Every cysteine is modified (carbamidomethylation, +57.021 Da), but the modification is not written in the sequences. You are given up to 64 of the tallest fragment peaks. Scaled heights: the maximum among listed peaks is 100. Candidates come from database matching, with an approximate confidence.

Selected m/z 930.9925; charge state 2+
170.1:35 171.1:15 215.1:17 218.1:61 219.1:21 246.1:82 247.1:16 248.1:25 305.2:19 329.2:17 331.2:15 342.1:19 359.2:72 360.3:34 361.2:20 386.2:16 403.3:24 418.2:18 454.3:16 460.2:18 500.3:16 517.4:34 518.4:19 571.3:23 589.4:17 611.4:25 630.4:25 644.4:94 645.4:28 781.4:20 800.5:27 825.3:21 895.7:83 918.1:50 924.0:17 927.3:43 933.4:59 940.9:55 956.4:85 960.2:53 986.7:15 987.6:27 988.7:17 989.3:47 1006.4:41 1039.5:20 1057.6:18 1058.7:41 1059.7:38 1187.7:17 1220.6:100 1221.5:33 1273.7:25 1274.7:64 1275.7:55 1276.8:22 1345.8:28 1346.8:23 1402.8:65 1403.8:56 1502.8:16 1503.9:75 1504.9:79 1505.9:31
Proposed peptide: NMITGASEADAAVLVLSAK
Conf.: 99%
PTMs: none
Chemical formula: C79H137N21O28S
Monoisotopic mass: 1859.9663 Da
Explained intensity: 22%
Backbone bonds with an ion: 11 of 18
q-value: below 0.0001
Source protein: Elongation factor 1-alpha (tuf, A9A3J8)
Location: 101-119
Species: Nitrosopumilus maritimus
Measured neutral mass: 1859.970 Da
Residues whose order the peaks leave open: N1-M2, G5-A6, S7-E8, D10-A11, A12-V13, S17-K19
Ions assigned: [(305.2, "y3"), (418.2, "y4"), (517.4, "y5"), (630.4, "y6"), (800.5, "y8"), (986.7, "y10"), (1057.6, "y11"), (1273.7, "y13"), (1502.8, "y16"), (246.1, "b2"), (359.2, "b3"), (460.2, "b4"), (342.1, "b3-NH3"), (500.3, "b5-NH3"), (571.3, "b6-NH3"), (331.2, "a3"), (218.1, "y2 or a2")]

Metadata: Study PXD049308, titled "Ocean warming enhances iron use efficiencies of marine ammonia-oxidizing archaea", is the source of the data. The sample originates from Nitrosopumilus maritimus SCM1. Sample conditions: strain: SCM1; material: whole cells; medium: trace metal clean medium with 1 mM ammonia. Peptides were produced with trypsin as the protease. Spectra from Orbitrap Fusion. Fragment m/z values are accurate only to about 0.5.